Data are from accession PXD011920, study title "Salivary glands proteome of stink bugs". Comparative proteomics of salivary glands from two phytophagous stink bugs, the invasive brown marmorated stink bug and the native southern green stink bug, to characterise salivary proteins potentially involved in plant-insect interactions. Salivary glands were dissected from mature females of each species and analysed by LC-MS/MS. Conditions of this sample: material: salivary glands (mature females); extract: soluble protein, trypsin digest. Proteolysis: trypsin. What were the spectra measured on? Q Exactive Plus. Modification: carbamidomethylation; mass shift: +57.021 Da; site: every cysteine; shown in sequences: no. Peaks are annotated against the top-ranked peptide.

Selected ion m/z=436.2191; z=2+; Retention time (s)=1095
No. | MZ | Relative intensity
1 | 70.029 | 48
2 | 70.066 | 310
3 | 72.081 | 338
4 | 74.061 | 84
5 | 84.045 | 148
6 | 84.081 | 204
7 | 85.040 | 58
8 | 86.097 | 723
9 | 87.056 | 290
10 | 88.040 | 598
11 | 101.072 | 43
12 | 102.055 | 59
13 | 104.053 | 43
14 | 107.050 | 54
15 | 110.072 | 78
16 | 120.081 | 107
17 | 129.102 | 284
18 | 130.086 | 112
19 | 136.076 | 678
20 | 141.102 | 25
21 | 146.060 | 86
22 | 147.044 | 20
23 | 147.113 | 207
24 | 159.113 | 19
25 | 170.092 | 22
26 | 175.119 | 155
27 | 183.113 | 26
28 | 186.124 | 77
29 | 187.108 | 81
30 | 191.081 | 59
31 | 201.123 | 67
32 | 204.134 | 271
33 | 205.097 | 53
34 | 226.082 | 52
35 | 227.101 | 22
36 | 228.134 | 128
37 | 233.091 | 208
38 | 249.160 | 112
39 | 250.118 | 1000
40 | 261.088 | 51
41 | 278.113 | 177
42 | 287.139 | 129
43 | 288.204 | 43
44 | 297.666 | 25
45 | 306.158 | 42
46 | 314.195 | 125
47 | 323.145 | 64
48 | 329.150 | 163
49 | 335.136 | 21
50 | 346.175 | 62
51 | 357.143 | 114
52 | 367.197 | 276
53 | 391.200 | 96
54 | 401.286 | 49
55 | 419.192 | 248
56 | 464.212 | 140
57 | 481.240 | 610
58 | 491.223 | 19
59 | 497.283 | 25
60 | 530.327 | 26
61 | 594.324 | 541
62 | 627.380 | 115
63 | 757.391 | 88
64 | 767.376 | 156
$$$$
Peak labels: 147.11 y1; 204.13 y2; 367.20 y3; 481.24 y4; 594.32 y5; 297.67 y5++; 757.39 y6; 278.11 b2; 391.20 b3; 129.10 y1-H2O; 130.09 y1-NH3; 186.12 y2-H2O; 187.11 y2-NH3; 464.21 y4-NH3; 261.09 b2-NH3; 87.06 a1; 250.12 a2; 228.13 int. IN; 335.14 int. NYG; 84.08 Imm-K-NH3; 86.10 Imm-L/I; 136.08 Imm-Y
Putative peptide: NYINYGK
Confidence: almost certain, 99%
Not ruled out: nothing close
Modified residues: none | Molecular formula: C40H58N10O12 | Theoretical neutral mass: 870.4236 Da | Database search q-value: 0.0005 | Order not shown by the fragments: none